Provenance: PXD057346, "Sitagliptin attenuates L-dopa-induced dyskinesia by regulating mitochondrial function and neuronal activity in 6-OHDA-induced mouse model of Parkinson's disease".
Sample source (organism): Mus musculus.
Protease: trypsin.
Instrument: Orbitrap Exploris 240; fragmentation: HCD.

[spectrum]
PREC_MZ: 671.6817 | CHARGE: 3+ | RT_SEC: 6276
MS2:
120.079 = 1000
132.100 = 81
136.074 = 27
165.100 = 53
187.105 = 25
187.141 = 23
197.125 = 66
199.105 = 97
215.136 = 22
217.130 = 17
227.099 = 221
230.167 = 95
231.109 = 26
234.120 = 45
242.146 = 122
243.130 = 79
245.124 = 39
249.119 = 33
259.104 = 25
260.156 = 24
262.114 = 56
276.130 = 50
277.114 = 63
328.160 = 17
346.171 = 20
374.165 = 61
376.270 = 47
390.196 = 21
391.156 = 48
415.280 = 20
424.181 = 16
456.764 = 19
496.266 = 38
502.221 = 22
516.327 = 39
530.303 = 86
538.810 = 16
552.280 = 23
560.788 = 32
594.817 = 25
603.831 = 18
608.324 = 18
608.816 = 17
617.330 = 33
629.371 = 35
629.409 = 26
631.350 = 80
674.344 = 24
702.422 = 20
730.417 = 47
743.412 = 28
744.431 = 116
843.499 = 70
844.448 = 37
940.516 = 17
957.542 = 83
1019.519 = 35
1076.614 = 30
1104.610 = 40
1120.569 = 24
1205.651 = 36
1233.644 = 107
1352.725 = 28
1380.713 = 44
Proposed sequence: LTGK[TMT6plex]DVNFEFPEFQL
Confidence: 99%
Runners-up: none
Modifications: a TMT 6/10/11-plex tag on K4; Matched intensity: 84%; Bond coverage: 10 of 14; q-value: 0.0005; From protein: Small ribosomal subunit protein eS7 (Rps7, P62082); Location: 180-194; Observed mass: 2012.023 Da
Fragment ions: imm F at 120.079 | y1 at 132.100 | a2 at 187.141 | b2-H2O at 197.125 | internal-PE-CO at 199.105 | b2 at 215.136 | internal-FP-CO at 217.130 | internal-PE at 227.099 | tag ion at 230.167 | internal-NF-CO at 234.120 | y2-H2O at 242.146 | y2-NH3 at 243.130 | internal-FP at 245.124 | internal-FE-CO at 249.119 | internal-FE-H2O at 259.104 | y2 at 260.156 | internal-NF at 262.114 | internal-FQ at 276.130 | internal-FE at 277.114 | internal-EFP at 374.165 | y3-NH3 at 390.196 | internal-NFE at 391.156 | internal-GK[TMT6plex] at 415.280 | internal-FEF at 424.181 | internal-PEFQ at 502.221 | internal-TGK[TMT6plex] at 516.327 | internal-GK[TMT6plex]D at 530.303 | b9-H2O^2+ at 608.324 | b9-NH3^2+ at 608.816 | b9^2+ at 617.330 | internal-GK[TMT6plex]DV at 629.371 | b4 at 629.409 | internal-TGK[TMT6plex]D at 631.350 | b5 at 744.431 | b6 at 843.499 | b7-NH3 at 940.516 | b7 at 957.542 | a8 at 1076.614 | b8 at 1104.610 | a9 at 1205.651 | b9 at 1233.644 | a10 at 1352.725 | b10 at 1380.713